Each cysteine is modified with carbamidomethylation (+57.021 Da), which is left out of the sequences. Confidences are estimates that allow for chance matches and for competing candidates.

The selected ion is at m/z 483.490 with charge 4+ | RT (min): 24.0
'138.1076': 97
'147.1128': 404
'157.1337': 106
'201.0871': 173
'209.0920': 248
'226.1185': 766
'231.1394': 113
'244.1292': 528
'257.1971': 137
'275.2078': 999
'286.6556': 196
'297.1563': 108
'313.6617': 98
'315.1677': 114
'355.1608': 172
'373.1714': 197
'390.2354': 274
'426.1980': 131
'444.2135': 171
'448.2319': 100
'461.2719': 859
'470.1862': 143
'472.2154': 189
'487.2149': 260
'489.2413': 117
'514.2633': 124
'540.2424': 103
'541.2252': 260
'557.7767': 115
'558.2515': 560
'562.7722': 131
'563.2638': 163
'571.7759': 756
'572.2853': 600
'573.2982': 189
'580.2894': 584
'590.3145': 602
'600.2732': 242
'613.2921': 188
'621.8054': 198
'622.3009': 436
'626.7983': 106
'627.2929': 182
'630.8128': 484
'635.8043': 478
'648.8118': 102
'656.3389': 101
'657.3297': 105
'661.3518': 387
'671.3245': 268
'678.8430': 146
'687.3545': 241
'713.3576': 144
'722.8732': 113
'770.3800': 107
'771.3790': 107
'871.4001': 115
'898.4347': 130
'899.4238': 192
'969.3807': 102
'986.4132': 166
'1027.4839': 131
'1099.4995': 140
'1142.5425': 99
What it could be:
1) DKENAIDRAEQAEADKK (toss-up)
2) DKENALDRAEQAEADKK (toss-up)
Observed mass: 1929.931 Da
Fragment annotation, assuming the first:
'138.1076': 97 y2^2
'147.1128': 404 y1
'157.1337': 106 none
'201.0871': 173 int. AE
'209.0920': 248 none
'226.1185': 766 b2-H2O
'231.1394': 113 y4^2
'244.1292': 528 b2
'257.1971': 137 y2-H2O
'275.2078': 999 y2
'286.6556': 196 y5-H2O^2
'297.1563': 108 none
'313.6617': 98 none
'315.1677': 114 int. ADK
'355.1608': 172 b3-H2O
'373.1714': 197 b3
'390.2354': 274 y3
'426.1980': 131 none
'444.2135': 171 none
'448.2319': 100 none
'461.2719': 859 y4
'470.1862': 143 b4-NH3
'472.2154': 189 int. DRAE
'487.2149': 260 b4
'489.2413': 117 none
'514.2633': 124 none
'540.2424': 103 b5-H2O
'541.2252': 260 b5-NH3
'557.7767': 115 none
'558.2515': 560 b5
'562.7722': 131 b10-H2O^2
'563.2638': 163 b10-NH3^2
'571.7759': 756 b10^2
'572.2853': 600 none
'573.2982': 189 y10^2
'580.2894': 584 none
'590.3145': 602 y5
'600.2732': 242 none
'613.2921': 188 none
'621.8054': 198 y11-H2O^2
'622.3009': 436 y11-NH3^2
'626.7983': 106 b11-H2O^2
'627.2929': 182 b11-NH3^2
'630.8128': 484 y11^2
'635.8043': 478 b11^2
'648.8118': 102 none
'656.3389': 101 none
'657.3297': 105 none
'661.3518': 387 y6
'671.3245': 268 none
'678.8430': 146 y12-NH3^2
'687.3545': 241 y12^2
'713.3576': 144 none
'722.8732': 113 y13^2
'770.3800': 107 none
'771.3790': 107 y14-NH3^2
'871.4001': 115 none
'898.4347': 130 none
'899.4238': 192 none
'969.3807': 102 none
'986.4132': 166 none
'1027.4839': 131 none
'1099.4995': 140 none
'1142.5425': 99 b10

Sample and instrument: This sample is of Homo sapiens origin. The sample: material: saphenous vein tissue; clinical group: varicose vein; extract: 4 M guanidine hydrochloride extract. Fragmentation method: HCD.